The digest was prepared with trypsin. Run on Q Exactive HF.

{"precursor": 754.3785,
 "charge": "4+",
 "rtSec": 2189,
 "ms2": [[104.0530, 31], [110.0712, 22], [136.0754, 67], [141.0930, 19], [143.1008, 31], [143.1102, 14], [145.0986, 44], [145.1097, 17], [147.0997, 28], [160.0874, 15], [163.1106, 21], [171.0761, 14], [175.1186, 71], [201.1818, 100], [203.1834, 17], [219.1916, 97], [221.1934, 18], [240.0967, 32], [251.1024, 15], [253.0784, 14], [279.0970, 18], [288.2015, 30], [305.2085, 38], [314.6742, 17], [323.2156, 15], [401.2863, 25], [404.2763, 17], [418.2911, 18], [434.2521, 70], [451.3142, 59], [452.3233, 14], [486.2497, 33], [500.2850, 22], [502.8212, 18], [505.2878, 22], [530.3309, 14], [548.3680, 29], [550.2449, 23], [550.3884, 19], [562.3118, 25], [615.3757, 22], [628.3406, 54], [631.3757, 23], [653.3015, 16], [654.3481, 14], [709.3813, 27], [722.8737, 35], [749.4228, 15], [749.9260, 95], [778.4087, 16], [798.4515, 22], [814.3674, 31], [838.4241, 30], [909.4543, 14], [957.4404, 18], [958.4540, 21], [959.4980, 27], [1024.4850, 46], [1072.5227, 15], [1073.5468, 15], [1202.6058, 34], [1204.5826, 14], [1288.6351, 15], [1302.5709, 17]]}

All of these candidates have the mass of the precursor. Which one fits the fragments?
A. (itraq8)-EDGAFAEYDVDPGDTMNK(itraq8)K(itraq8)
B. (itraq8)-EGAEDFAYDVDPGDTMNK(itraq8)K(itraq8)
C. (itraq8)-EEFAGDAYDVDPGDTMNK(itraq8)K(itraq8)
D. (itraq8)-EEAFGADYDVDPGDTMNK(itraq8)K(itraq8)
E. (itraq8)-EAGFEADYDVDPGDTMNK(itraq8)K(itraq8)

Which one? E, (itraq8)-EAGFEADYDVDPGDTMNK(itraq8)K(itraq8). Per candidate, the matched b and y ions number 7 for A, 8 for B, 8 for C, 9 for D and 12 for E.

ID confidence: very strong
Matched peaks:
- y1+, 451.31
- y5++, 615.38
- y8++, 749.93
- y8+++, 500.29
- b1+, 434.25
- b2+, 505.29
- b3+, 562.31
- b4+, 709.38
- b5+, 838.42
- b6+, 909.45
- b7+, 1024.49
- b9+, 1302.57
- imm. M, 104.05
- imm. Y, 136.08
- cleaved tag, 305.21